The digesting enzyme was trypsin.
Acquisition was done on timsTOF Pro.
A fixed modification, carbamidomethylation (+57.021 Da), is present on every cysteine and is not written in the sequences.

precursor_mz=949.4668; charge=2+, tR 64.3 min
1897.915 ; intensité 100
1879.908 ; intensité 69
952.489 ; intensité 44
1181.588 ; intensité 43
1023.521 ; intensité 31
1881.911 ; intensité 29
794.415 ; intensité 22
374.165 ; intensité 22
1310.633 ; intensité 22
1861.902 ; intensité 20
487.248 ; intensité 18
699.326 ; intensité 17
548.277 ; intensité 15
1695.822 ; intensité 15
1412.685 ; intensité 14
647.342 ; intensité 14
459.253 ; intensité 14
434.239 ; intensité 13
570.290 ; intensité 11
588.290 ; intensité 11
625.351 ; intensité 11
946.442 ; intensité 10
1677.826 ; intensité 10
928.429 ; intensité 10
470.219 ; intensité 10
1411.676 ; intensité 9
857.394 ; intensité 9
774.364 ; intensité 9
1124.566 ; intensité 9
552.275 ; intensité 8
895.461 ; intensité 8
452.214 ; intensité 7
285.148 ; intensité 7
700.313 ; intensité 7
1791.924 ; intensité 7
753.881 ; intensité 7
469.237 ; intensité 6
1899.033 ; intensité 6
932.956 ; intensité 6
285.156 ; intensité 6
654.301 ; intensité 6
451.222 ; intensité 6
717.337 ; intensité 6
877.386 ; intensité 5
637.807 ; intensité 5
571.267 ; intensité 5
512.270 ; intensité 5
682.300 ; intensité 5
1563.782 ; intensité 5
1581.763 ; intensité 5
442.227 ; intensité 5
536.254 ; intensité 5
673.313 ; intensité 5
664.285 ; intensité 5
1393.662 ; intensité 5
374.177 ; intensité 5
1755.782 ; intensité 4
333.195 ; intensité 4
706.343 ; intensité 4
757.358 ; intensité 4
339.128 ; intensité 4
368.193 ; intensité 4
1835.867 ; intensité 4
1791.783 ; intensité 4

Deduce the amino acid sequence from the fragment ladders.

Neutral mass 1896.919 Da (precursor m/z 949.4668, 2+).

The y series is read from the C-terminus and starts from water plus a proton (19.018):
y2 333.195: +314.177 = a gap that could be K + W
y3 434.239: +101.044 = T
y4 548.277: +114.038 = N
y5 647.342: +99.065 = V
y6 794.415: +147.073 = F
y7 895.461: +101.046 = T
y8 952.489: +57.028 = G
y9 1023.521: +71.032 = A
y10 1124.566: +101.045 = T
y11 1181.588: +57.022 = G
y12 1310.633: +129.045 = E
y13 1411.676: +101.043 = T
y ion 1695.822: +284.146 = a gap that could be F + H, or Q + R
From the last y ion to the intact peptide (MH+): 202.10 = maybe T + T

b series read N-terminus first; origin at a proton (1.007):
b ion 374.165: +373.158 = a gap, left open
b ion 487.248: +113.083 = L/I
b ion 588.290: +101.042 = T
b ion 717.337: +129.047 = E
b ion 774.364: +57.027 = G
b ion 946.442: +172.078 = a gap that could be A + T

b 374.165 plus y 1695.822 differs from the neutral mass plus two protons by 171.05 = a gap that could be G + N

What the steps support is <gap 202.10><gap 171.05>LTEGTAGTFVNT<gap 314.177>; they leave the rest open. Any L could be I.

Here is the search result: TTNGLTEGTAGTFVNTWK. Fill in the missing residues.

- TT: calculated 202.095, observed 202.10
- NG: calculated 171.064, observed 171.05
- WK: calculated 314.174, observed 314.177
Calculated mass 1896.922 Da; observed 1896.919 Da.

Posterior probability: 99%
Peaks accounted for:
* 333.195 = y(2)
* 434.239 = y(3)
* 548.277 = y(4)
* 647.342 = y(5)
* 794.415 = y(6)
* 895.461 = y(7)
* 952.489 = y(8)
* 1023.521 = y(9)
* 512.270 = y(9)++
* 1124.566 = y(10)
* 1181.588 = y(11)
* 1310.633 = y(12)
* 1411.676 = y(13)
* 706.343 = y(13)++
* 1695.822 = y(16)
* 374.165 = b(4)
* 487.248 = b(5)
* 588.290 = b(6)
* 717.337 = b(7)
* 774.364 = b(8)
* 946.442 = b(10)
* 1393.662 = y(13)-H2O
* 753.881 = y(14)-H2O++
* 1563.782 = y(15)-H2O
* 1677.826 = y(16)-H2O
* 469.237 = b(5)-H2O
* 470.219 = b(5)-NH3
* 570.290 = b(6)-H2O
* 571.267 = b(6)-NH3
* 699.326 = b(7)-H2O
* 700.313 = b(7)-NH3
* 857.394 = b(9)-H2O
* 928.429 = b(10)-H2O
* 459.253 = a(5)
* 1897.915 = prec
* 285.156 = int NGL
* 1412.685 = y(13) 13C